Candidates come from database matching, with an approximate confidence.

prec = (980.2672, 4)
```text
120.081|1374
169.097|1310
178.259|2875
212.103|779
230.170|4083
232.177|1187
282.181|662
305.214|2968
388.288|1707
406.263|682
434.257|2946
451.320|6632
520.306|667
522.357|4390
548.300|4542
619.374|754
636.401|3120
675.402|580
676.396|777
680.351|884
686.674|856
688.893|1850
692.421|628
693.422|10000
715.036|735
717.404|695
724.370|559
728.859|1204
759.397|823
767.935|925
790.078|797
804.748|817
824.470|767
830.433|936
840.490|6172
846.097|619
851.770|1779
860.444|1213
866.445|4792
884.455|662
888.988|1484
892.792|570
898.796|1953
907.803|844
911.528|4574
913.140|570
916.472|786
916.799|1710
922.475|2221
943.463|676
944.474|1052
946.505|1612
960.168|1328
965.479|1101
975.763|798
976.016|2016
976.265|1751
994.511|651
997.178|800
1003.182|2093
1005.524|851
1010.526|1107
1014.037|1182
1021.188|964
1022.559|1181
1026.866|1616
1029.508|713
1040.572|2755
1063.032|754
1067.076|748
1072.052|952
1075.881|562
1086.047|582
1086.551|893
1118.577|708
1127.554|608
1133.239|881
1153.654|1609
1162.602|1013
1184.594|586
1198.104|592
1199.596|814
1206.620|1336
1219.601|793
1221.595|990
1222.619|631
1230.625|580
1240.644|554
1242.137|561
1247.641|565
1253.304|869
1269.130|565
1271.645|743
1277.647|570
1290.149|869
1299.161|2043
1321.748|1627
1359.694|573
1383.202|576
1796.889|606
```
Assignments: imm F (120.08), int. PA (169.10), int. NP (212.10), int. PAL (282.18), tag ion (305.21), a(1)+ (406.26), b(1)+ (434.26), y(1)+ (451.32), a(2)+ (520.31), y(2)+ (522.36), b(2)+ (548.30), y(3)-NH3+ (619.37), y(3)+ (636.40), y(4)-NH3+ (676.40), b(7)++ (688.89), y(4)+ (693.42), b(8)++ (717.40), b(4)+ (759.40), b(9)++ (767.94), b(10)++ (824.47), b(5)+ (830.43), y(5)+ (840.49), b(11)++ (888.99), y(6)+ (911.53), b(6)+ (944.47), b(12)++ (965.48), p-H2O++++ (975.76), p-NH3++++ (976.02), p-NH3++++ M+1 (976.27), y(7)-H2O+ (1022.56), b(13)++ (1029.51), y(7)+ (1040.57), y(17)-NH3++ (1063.03), b(14)++ (1086.05), b(14)++ M+1 (1086.55), y(18)-NH3++ (1127.55), y(8)+ (1153.65), b(16)-NH3++ (1198.10), b(16)++ (1206.62), b(17)++ (1242.14), y(21)++ (1271.65), b(18)-H2O++ (1290.15), b(18)++ (1299.16), y(10)+ (1321.75), b(20)++ (1383.20)
ID: (tmtpro)-ENPNANK(tmtpro)GTLEDQIIQANPALEAFGNAK(tmtpro) + a calcium ion in place of two protons (+37.947 Da) (site open) - fairly high, 90%
Species: Mus musculus
Observed mass: 3917.040 Da

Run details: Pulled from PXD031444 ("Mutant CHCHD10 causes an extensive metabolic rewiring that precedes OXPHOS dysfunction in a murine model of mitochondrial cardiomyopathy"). The biological source of the sample is Mus musculus. Conditions of this sample: material: heart. Digestion protease: trypsin. Note that the data were acquired on Orbitrap Fusion Lumos with HCD fragmentation.